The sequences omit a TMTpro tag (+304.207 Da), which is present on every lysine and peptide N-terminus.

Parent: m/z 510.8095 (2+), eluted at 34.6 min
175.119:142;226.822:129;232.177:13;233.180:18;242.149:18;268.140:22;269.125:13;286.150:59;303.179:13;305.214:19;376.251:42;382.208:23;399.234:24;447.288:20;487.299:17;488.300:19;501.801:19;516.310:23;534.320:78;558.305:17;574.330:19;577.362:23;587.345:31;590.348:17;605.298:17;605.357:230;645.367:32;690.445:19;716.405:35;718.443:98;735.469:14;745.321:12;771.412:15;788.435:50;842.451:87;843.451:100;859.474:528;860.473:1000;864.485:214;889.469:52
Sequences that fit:
1. AASALQR	0.99
PTMs: only the fixed ones
Molecular formula: C37[13C]7H78N12[15N]2O13
Calculated mass: 1019.6048 Da
Bonds covered: 6 of 6
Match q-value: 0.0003
Order taken from the database: none
Peak assignments: 175.12 [y1]; 286.15 [y2-17]; 303.18 [y2]; 305.21 [tag ion]; 376.25 [b1]; 399.23 [y3-17]; 447.29 [b2]; 487.30 [y4]; 501.80 [parent-18^2]; 516.31 [b3-18]; 534.32 [b3]; 574.33 [y5]; 577.36 [a4]; 587.35 [b4-18]; 605.36 [b4]; 645.37 [y6]; 690.45 [a5]; 718.44 [b5]

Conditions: Digestion: trypsin. What were the spectra measured on? Orbitrap Fusion Lumos.